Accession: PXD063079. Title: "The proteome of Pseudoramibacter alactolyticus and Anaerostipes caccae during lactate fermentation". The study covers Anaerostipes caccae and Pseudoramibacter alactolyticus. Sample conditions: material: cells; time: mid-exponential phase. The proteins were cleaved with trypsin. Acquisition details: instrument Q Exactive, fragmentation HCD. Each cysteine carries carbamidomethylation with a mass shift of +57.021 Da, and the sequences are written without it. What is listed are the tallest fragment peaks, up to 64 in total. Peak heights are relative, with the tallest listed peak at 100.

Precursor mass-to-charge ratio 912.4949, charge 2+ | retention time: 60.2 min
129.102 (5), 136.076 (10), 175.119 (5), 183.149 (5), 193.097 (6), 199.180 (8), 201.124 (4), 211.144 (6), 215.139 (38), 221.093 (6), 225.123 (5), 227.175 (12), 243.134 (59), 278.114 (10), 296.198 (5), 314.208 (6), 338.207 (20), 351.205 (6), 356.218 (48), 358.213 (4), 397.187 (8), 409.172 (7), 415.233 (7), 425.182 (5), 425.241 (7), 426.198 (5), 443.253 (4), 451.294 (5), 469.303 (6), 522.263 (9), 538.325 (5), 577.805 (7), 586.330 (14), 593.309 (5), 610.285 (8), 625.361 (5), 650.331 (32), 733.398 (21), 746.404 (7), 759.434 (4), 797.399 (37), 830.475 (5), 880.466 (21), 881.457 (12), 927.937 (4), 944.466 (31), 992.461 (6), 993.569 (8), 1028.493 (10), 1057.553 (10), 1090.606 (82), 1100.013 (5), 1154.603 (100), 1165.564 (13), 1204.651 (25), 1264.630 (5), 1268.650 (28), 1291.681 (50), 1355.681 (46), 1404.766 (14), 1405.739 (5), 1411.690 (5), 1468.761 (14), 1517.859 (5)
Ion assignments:
| m/z | ion |
|---|---|
| 175.119 | y1 +R |
| 593.309 | y5 |
| 650.331 | y6 +G |
| 797.399 | y7 +F |
| 944.466 | y8 +F |
| 1057.553 | y9 +L |
| 1154.603 | y10 +P |
| 577.805 | y10²⁺ |
| 1268.650 | y11 +N |
| 1355.681 | y12 +S |
| 1468.761 | y13 +L |
| 243.134 | b2 +EI |
| 356.218 | b3 +L |
| 469.303 | b4 +L |
| 586.330 | y6-CH4SO |
| 733.398 | y7-CH4SO |
| 880.466 | y8-CH4SO |
| 1090.606 | y10-CH4SO |
| 1204.651 | y11-CH4SO |
| 1291.681 | y12-CH4SO |
| 1404.766 | y13-CH4SO |
| 225.123 | b2-H2O |
| 338.207 | b3-H2O |
| 451.294 | b4-H2O |
| 538.325 | b5-H2O |
| 215.139 | a2 |
| 183.149 | int PL-CO |
| 199.180 | int IL-CO |
| 201.124 | int LS |
| 211.144 | int PL |
| 227.175 | int IL |
| 296.198 | int LLS-H2O |
| 314.208 | int LLS |
| 358.213 | int PLF |
Peptide call: EILLSNPLFFGATM(ox)VR
P(correct): 0.99
Could also be: nothing close
Chemical formula: C84H134N20O23S
Theoretical neutral mass: 1822.9651 Da
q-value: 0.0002
From protein: Phosphate acetyltransferase (pta, B0M9X1)
Protein positions: 98-113
Neutral mass: 1822.975 Da
Order not shown by the fragments: E1-I2, A12-V15